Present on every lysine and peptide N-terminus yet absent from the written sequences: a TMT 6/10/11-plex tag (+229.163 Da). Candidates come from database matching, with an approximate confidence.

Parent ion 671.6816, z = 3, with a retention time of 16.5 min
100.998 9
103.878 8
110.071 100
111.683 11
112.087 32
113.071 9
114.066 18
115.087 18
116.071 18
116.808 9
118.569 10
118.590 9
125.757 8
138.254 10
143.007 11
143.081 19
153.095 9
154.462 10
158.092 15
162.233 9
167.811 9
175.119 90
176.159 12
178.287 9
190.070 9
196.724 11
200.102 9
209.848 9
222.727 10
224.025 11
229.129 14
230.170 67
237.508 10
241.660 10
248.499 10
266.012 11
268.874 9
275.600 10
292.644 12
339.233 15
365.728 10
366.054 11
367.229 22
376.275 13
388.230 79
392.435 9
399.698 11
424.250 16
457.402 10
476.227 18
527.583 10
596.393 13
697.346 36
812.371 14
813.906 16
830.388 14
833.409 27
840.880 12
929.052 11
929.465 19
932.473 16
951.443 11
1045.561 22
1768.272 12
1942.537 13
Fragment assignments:
H immonium	110.071
y1	175.119
y4	388.230
intact tag	230.170
b5	697.346
R-NH3 immonium	112.087
y9	833.409
y11	1045.561
b1	367.229
internal-AA	143.081
b7-NH3++	476.227
internal-AA-CO	115.087
y10	932.473
b2	424.250
a1	339.233
y1-NH3	158.092
b6	812.371
y2-NH3	229.129
b7-NH3	951.443
Candidates:
1) HGASDDRLVSAATDAAAR (very high)
Modifications: only the fixed ones
Molecular formula: C79[13C]4H138N27[15N]O30
Monoisotopic mass: 2012.0238 Da
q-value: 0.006
Protein's organism: Cereibacter sphaeroides

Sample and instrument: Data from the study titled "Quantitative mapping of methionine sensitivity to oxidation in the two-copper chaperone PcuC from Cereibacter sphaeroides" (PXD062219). The sample was obtained from Cereibacter sphaeroides. Purified PcuC oxidised with H2 18O2 or oxaziridine probe, trypsin/Lys-C digested, TMT 6-plex labelled and pooled, desalted; nano-LC C18 (PepMap) gradient, Q Exactive Plus DDA Top10. Sample details: material: purified recombinant protein (PcuC). Digestion protease: trypsin.